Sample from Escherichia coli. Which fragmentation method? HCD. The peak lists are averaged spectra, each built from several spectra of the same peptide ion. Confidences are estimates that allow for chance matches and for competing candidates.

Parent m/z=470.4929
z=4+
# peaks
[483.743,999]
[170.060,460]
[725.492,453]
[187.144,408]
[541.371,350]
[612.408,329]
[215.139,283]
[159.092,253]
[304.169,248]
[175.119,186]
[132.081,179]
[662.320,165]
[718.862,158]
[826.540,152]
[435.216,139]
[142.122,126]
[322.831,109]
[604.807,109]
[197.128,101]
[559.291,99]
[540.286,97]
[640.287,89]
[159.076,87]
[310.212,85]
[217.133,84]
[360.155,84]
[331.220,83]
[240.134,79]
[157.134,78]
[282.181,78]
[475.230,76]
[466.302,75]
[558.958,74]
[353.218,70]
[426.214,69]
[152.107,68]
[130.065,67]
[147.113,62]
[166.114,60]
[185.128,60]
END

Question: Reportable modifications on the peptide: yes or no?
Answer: No reportable modification.

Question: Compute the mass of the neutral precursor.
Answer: With 1.00728 as the proton mass, (m/z − 1.00728) × 4 = 1877.942 Da.

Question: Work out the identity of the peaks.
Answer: 483.743 y7(2+); 159.092 imm. W; 304.169 y4(2+); 175.119 y1; 662.320 y10(2+); 718.862 y11(2+); 435.216 y6(2+); 322.831 y7(3+); 604.807 y9(2+); 540.286 y8(2+); 360.155 int. PFD; 331.220 y2; 475.230 y7-17(2+); 426.214 b3-17; 166.114 y2(2+)

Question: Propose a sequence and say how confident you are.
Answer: WQKIDEIPFDFERR (99%)

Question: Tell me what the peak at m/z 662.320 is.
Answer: The signal at m/z 662.320 corresponds to y10(2+), namely the last 10 residues (DEIPFDFERR), charge 2+.